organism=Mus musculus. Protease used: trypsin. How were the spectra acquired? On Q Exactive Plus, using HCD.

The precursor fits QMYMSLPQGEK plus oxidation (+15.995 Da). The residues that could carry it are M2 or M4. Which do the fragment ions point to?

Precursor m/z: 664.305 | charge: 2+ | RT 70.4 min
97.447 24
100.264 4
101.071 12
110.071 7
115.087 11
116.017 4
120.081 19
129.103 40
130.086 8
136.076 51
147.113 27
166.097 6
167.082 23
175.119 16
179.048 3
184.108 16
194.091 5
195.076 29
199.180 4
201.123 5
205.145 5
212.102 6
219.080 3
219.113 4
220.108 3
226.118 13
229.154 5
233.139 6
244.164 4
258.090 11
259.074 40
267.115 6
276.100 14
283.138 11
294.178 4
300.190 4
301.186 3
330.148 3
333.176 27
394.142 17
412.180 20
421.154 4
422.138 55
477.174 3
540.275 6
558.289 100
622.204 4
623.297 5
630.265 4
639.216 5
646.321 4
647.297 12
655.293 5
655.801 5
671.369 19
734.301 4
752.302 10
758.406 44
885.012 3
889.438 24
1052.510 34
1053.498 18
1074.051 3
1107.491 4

On the basis of b2 at 276.100, y8 at 889.438 and y9 at 1052.510, the site that fits is M2, not M4. The modification is located at M2, i.e. QM[Oxidation]YMSLPQGEK.

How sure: very high, 99%
Annotated peaks: y1 147.113, y3 333.176, y5 558.289, y6 671.369, y7 758.406, y8 889.438, y9 1052.510, b2 276.100, y1-H2O 129.103, y1-NH3 130.086, y5-H2O 540.275, b2-CH4SO 212.102, b2-H2O 258.090, b2-NH3 259.074, b3-H2O 421.154, b3-NH3 422.138, b5-H2O 639.216, b6-H2O 752.302, a1 101.071, p-H2O²⁺ 655.293, p-NH3²⁺ 655.801, internal-SL 201.123, internal-MS 219.080, internal-PQ 226.118, internal-PQG 283.138, internal-PQGE 412.180, immonium Y 136.076